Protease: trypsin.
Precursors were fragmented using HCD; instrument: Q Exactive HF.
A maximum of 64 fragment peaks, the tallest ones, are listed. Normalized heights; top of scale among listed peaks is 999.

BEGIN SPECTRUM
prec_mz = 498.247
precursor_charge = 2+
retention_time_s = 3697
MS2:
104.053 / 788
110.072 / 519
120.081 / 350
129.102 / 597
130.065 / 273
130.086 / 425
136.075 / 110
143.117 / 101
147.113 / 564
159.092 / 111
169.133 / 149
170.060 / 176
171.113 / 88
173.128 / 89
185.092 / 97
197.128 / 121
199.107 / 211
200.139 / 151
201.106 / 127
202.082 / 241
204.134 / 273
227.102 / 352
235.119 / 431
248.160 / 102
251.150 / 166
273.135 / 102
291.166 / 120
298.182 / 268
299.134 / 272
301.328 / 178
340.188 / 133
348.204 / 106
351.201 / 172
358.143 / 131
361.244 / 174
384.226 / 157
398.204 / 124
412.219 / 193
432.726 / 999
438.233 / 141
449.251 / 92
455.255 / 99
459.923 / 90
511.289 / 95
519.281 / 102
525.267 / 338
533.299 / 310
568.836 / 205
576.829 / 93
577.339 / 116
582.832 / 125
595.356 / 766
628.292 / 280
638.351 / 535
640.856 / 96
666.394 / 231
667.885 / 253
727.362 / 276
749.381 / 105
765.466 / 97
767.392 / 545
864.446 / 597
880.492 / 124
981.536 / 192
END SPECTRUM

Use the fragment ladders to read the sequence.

The precursor is at m/z 498.247, its charge is 2+, and its neutral mass is 994.479 Da.

The y-ion series, read from the C-terminus, with a start of 19.018 (water plus a proton):
y1 147.113: +128.095 = K
y2 204.134: +57.021 = G
y3 351.201: +147.067 = F
y4 438.233: +87.032 = S
y5 525.267: +87.034 = S
y6 638.351: +113.084 = L/I
y7 767.392: +129.041 = E
y8 864.446: +97.054 = P
Interval from the last y ion to the full peptide (MH+): 131.04 = M

The sequence assigned to this spectrum is MPELSSFGK, and its computed mass is 994.479 Da. The masses do not tell L from I, so that choice is not read from the ladders.

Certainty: 0.99
What each peak is: 147.113 is y(1); 204.134 is y(2); 351.201 is y(3); 438.233 is y(4); 525.267 is y(5); 638.351 is y(6); 767.392 is y(7); 864.446 is y(8); 432.726 is y(8)^2+; 358.143 is b(3); 129.102 is y(1)-H2O; 130.086 is y(1)-NH3; 749.381 is y(7)-H2O; 201.106 is a(2); 340.188 is int PEL; 104.053 is immonium M; 120.081 is immonium F